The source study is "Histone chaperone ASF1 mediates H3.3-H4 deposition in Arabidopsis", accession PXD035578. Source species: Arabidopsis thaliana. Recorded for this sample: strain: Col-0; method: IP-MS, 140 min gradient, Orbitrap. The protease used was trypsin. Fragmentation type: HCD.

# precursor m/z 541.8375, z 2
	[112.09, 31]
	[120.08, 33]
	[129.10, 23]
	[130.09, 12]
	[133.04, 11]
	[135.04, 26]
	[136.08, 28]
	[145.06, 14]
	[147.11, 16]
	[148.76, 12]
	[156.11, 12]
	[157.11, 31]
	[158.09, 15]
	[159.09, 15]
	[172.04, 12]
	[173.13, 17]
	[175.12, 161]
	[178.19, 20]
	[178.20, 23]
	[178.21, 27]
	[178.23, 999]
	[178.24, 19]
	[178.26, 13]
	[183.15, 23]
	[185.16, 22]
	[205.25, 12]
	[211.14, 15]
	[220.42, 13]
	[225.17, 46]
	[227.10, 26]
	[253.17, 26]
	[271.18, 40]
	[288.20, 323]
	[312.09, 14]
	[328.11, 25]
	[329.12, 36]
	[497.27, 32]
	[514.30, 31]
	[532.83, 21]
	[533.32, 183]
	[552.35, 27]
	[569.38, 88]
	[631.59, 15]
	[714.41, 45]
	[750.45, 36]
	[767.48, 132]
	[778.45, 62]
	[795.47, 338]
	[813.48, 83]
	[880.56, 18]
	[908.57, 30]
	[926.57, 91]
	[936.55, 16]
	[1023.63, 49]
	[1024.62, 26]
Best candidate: RLVSLPEIR
Probability correct: 0.99
Mods: none
Backbone bonds with an ion: 6 of 8
Measured neutral mass: 1081.660 Da
Peak labels: 175.12: y1, 288.20: y2, 514.30: y4, 714.41: y6, 813.48: y7, 926.57: y8, 569.38: b5, 795.47: b7, 157.11: y1-H2O, 158.09: y1-NH3, 271.18: y2-NH3, 497.27: y4-NH3, 253.17: b2-NH3, 552.35: b5-NH3, 778.45: b7-NH3, 767.48: a7, 532.83: precursor-H2O++, 533.32: precursor-NH3++, 183.15: internal LP-CO, 211.14: internal LP, 227.10: internal PE, 112.09: immonium R-NH3